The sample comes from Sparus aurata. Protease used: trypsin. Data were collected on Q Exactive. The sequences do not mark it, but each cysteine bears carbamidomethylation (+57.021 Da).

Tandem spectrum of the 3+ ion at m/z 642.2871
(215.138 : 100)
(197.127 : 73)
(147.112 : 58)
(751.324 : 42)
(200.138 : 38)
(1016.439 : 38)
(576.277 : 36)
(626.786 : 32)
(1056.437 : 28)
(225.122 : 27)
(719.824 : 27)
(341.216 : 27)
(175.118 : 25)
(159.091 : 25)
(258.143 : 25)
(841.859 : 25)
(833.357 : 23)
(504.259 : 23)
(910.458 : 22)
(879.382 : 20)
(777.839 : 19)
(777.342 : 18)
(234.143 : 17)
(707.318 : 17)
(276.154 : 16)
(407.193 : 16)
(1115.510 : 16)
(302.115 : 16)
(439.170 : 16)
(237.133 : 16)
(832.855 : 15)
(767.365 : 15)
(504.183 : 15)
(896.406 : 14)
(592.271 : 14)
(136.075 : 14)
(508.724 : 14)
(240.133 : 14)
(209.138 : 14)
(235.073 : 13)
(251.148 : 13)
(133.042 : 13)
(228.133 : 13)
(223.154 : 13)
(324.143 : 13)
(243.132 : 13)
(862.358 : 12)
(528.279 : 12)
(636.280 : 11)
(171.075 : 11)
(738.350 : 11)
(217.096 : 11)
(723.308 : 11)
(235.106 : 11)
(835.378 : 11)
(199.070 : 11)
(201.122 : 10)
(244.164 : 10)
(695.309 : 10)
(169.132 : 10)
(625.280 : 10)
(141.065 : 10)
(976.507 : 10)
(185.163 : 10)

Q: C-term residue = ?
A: Lysine, written K.

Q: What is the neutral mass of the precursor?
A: First m/z − 1.00728, then × 3: 1923.839 Da.

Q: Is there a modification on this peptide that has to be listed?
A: No, there is none to report.

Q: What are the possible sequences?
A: ELEDWHVHQSEQMEK [very strong, 99%]

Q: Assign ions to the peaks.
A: 147.112 [y1], 159.091 [W immonium], 209.138 [int(HV-CO)], 215.138 [a2], 225.122 [b2-H2O], 237.133 [int(HV)], 243.132 [b2], 258.143 [y2-H2O], 276.154 [y2], 324.143 [int(WH)], 407.193 [y3], 439.170 [int(DWH)], 508.724 [y8(2+)], 626.786 [y10(2+)], 636.280 [p-H2O(3+)], 719.824 [y11(2+)], 751.324 [y6], 777.342 [y12(2+)], 777.839 [y12(2+) M+1], 832.855 [y13-H2O(2+)], 833.357 [y13-H2O(2+) M+1], 841.859 [y13(2+)], 862.358 [y7-NH3], 879.382 [y7], 1016.439 [y8], 1115.510 [y9]

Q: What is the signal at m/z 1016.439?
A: m/z 1016.439 = y8; the last 8 residues (HQSEQMEK), charge 1+.

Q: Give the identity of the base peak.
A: m/z 215.138 represents a2, namely the first 2 residues (EL), charge 1+, minus CO.

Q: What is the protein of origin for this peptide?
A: Clathrin light chain (CLTB, A0A671URV8), residues 127 to 141.